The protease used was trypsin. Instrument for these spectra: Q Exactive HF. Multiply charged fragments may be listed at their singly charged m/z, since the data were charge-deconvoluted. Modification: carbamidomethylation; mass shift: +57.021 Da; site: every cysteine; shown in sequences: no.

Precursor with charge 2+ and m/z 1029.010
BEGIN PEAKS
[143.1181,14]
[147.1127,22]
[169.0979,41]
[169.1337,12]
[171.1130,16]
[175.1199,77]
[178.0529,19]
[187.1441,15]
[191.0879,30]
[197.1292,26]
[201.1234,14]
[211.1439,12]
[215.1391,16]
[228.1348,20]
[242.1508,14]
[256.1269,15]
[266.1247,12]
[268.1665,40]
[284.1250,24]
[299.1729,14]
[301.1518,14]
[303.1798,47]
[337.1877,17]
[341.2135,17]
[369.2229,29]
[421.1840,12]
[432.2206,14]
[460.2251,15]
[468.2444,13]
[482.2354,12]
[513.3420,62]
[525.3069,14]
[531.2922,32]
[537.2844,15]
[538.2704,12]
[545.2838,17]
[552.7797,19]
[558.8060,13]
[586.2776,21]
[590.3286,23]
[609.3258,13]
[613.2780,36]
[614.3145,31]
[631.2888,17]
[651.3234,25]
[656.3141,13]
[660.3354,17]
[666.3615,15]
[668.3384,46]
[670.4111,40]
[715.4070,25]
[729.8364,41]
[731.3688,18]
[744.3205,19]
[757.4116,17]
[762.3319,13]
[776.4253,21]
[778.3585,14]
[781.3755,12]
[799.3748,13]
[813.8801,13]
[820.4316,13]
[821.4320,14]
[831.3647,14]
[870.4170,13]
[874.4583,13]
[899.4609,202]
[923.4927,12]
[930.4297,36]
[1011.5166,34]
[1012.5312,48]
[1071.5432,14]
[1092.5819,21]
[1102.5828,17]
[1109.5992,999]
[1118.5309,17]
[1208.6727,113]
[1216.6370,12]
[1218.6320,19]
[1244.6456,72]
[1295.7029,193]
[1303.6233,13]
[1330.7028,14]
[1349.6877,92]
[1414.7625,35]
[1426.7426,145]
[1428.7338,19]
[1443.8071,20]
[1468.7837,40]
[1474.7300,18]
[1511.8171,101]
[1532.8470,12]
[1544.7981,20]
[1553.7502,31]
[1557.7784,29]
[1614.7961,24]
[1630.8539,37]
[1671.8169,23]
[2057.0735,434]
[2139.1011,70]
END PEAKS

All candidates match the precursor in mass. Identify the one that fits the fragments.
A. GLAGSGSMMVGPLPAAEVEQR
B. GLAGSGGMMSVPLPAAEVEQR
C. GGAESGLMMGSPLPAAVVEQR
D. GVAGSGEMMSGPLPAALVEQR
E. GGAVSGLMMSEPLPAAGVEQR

Answer: B, GLAGSGGMMSVPLPAAEVEQR.

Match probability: 0.99
Marked peaks: a2 (143.12), internal-PA (169.10), internal-VP-CO (169.13), b2 (171.11), y1 (175.12), internal-VP (197.13), internal-PL (211.14), b3 (242.15), b4 (299.17), y2 (303.18), y3 (432.22), internal-PAAEV (468.24), b7-H2O (482.24), y4 (531.29), b8-H2O (613.28), b8 (631.29), y5 (660.34), y6 (731.37), b9-H2O (744.32), b9 (762.33), b10-H2O (831.36), y8 (899.46), b11-H2O (930.43), y9 (1012.53), y10-NH3 (1092.58), y10 (1109.60), y11 (1208.67), y12 (1295.70), y13 (1426.74), y14 (1557.78), y15 (1614.80), y16 (1671.82)